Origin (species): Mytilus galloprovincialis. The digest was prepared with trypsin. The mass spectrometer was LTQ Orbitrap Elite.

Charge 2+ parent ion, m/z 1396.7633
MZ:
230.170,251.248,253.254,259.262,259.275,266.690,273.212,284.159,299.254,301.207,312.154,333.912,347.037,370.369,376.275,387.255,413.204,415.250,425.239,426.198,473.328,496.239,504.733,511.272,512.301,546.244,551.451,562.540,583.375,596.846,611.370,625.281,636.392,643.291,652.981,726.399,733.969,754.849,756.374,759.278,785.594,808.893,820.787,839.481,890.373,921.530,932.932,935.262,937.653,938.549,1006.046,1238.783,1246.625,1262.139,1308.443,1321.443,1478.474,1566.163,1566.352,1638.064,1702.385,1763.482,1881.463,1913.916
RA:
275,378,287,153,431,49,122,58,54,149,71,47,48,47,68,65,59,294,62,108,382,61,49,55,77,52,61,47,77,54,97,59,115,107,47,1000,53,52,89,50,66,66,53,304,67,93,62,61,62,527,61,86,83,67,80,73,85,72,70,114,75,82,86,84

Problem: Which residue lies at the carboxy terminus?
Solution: Lysine, i.e. K.

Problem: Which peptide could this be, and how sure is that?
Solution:
1. (tmt)-ANPVDLVPVSETEIQATYYPK(tmt)	0.99

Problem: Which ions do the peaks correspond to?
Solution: cleaved tag 230.170, a1 273.212, int(PVS) 284.159, b1 301.207, int(PVD) 312.154, y1 376.275, a2 387.255, int(PVSE) 413.204, b2 415.250, int(PVDL) 425.239, int(NPVD) 426.198, y2 473.328, b3 512.301, a4 583.375, b4 611.370, y3 636.392, int(PVSETE) 643.291, b5 726.399, b6 839.481, b7-NH3 921.530, b7 938.549

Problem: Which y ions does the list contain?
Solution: y1, y2 and y3.

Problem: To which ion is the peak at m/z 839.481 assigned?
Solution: m/z: 839.481 | Ion: b6 | Description: the first 6 residues (ANPVDL), charge 1+

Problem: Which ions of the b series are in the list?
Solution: b1, b2, b3, b4, b5, b6 and b7.

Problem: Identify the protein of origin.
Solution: Calponin-homology (CH) domain-containing protein (MGAL_10B092334B, A0A8B6CEG0), residues 1626 to 1646.